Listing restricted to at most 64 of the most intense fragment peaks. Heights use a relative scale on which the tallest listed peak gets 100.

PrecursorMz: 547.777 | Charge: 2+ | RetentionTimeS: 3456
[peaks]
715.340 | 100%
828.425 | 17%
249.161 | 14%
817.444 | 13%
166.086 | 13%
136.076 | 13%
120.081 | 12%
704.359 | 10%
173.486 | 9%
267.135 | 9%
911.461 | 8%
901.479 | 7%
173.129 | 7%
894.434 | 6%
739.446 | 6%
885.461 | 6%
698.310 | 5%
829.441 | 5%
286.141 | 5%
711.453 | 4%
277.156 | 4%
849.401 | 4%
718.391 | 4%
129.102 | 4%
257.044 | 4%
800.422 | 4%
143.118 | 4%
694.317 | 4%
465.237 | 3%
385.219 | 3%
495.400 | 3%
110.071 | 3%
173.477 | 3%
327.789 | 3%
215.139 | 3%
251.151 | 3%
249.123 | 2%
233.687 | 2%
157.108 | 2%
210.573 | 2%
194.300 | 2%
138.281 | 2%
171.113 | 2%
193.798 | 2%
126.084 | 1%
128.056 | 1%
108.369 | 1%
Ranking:
1. RLDGGTDITF (confidence 0.90)
Modifications: none
Calculated monoisotopic mass: 1093.5404 Da
Intensity explained: 53%
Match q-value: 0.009
Protein: Probable RNA-binding protein 23 (RBM23, Q86U06)
Residues: 342-351
Order not fixed by the main ion series: R1-D3, G4-D7
Fragment matches: imm F 120.08, y1+ 166.09, int. IT 215.14, y2-H2O+ 249.12, y2+ 267.14, int. LDG 286.14, b3+ 385.22, b9++ 465.24, b7-NH3+ 698.31, b7+ 715.34, b8+ 828.43, b9-H2O+ 911.46

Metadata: Species of origin: Homo sapiens. Sample conditions: run type: fraction series; strain: SK-N-MC expressing HLA-A*02:01; material: cells; health: Ewing sarcoma; treatment: untreated; extract: HLA class I peptides (bb7.2 immunoprecipitation); fraction: 9. The experiment did not involve protease digestion of the sample. The instrument used was Orbitrap Fusion.